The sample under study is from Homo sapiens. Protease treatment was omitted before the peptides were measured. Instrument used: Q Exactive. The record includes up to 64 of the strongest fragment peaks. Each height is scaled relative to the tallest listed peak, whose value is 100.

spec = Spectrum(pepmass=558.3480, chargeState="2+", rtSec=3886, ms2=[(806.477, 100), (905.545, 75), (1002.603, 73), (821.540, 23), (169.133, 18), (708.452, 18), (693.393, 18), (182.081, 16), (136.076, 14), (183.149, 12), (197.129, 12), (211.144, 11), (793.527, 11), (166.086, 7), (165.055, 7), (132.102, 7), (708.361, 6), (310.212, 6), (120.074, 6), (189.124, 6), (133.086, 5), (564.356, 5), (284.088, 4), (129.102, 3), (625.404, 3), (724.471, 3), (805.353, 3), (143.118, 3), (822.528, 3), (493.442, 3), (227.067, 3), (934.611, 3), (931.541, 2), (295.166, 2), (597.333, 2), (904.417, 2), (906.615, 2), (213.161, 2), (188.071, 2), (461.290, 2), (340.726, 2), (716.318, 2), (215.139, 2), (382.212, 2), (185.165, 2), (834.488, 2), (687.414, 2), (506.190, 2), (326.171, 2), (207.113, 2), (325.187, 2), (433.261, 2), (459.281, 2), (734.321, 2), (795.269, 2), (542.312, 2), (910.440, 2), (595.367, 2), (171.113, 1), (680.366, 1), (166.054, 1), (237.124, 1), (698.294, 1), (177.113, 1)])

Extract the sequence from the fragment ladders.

Since the precursor at m/z 558.3480 has charge 2+, its neutral mass is 1114.681 Da.

y-ion ladder, read starting at the C-terminus, from H2O plus a proton (19.018):
y1 182.081: +163.063 = Y
y2 295.166: +113.085 = L/I
y4 564.356: +269.190 = a gap consistent with L/I + R
y5 693.393: +129.037 = E
y6 806.477: +113.084 = L/I
y7 905.545: +99.068 = V
y8 1002.603: +97.058 = P
Last y -> MH+ (whole peptide): 113.09 = L/I

Series: b; read from: N-terminus; start: a proton (1.007):
b2 211.144: +210.137 = a gap consistent with L/I + P
b3 310.212: +99.068 = V
b(n) 708.452: +398.240 = residues left unassigned
b(n) 934.611: +226.159 = perhaps L/I + L/I
From the final b ion to the whole peptide (MH+ minus water): 163.07 = Y

Between the cleavages of b 708.452 and y 564.356, by the precursor mass: 156.11 = R
Between the cleavages of b 708.452 and y 295.166, by the precursor mass: 113.08 = L/I

Matched peptide: LPVLERLIY. Calculated mass: 1114.675 Da. The mass differences alone cannot distinguish L from I.

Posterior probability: 99%
Identified fragments: 136.076 = Y immonium, 169.133 = int. PV-CO, 182.081 = y1, 183.149 = a2, 185.165 = int. VL-CO, 197.129 = int. PV, 211.144 = b2, 213.161 = int. VL, 295.166 = y2, 310.212 = b3, 564.356 = y4, 693.393 = y5, 708.452 = b6, 806.477 = y6, 905.545 = y7, 906.615 = a8, 934.611 = b8, 1002.603 = y8